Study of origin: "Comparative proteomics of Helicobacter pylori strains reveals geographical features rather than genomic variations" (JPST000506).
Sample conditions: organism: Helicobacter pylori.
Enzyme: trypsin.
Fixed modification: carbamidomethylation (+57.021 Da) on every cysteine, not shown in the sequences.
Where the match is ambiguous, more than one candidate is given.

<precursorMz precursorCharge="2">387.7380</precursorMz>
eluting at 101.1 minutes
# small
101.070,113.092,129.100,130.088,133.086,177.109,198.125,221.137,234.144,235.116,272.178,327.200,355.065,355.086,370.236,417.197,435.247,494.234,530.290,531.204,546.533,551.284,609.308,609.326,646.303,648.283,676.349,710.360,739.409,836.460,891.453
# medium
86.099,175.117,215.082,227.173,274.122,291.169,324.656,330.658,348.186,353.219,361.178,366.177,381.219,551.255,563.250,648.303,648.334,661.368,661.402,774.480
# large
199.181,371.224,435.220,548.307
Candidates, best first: {"IIISGGSK": 0.99}
Formula: C34H63N9O11
Monoisotopic mass: 773.4647 Da
Intensity explained: 44%
Bond coverage: 5 of 7
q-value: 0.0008
Taxon: Helicobacter pylori
Order taken from the database: S7-K8
Peaks accounted for:
  86.099 immonium L/I
  129.100 y1-H2O
  130.088 y1-NH3
  199.181 a2
  227.173 b2
  234.144 y2
  291.169 y3
  348.186 y4
  435.220 y5
  530.290 y6-H2O
  548.307 y6